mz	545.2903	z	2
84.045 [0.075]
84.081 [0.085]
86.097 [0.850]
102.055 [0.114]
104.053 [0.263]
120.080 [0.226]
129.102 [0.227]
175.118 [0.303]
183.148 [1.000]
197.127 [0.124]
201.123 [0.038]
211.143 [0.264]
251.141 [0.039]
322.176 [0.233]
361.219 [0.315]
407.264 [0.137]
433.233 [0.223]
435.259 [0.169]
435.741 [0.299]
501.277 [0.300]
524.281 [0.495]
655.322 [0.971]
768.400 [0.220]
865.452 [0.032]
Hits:
* [Gln->pyro-Glu]-QLPIMYSVR (prob. 0.99)
Mass error: -2.6 ppm; Matched intensity: 81%; Bond coverage: 6 of 8
Annotated peaks: a(1) (84.045) | imm L/I (86.097) | imm M (104.053) | y(1) (175.118) | int(LP-CO) (183.148) | a(2) (197.127) | int(LP) (211.143) | b(3) (322.176) | y(3) (361.219) | a(4) (407.264) | y(7)++ (433.233) | b(4) (435.259) | y(4) (524.281) | y(5) (655.322) | y(6) (768.400) | y(7) (865.452)

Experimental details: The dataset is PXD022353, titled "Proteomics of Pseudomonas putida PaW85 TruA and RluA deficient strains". Origin (species): Pseudomonas putida KT2440. The sample: strain: PaW85 (KT2440 isogenic); material: whole cells; genotype: truA deletion; medium: M9 glucose + casamino acids; time: mid-log phase. The digesting enzyme was trypsin. Instrument | LTQ Orbitrap XL.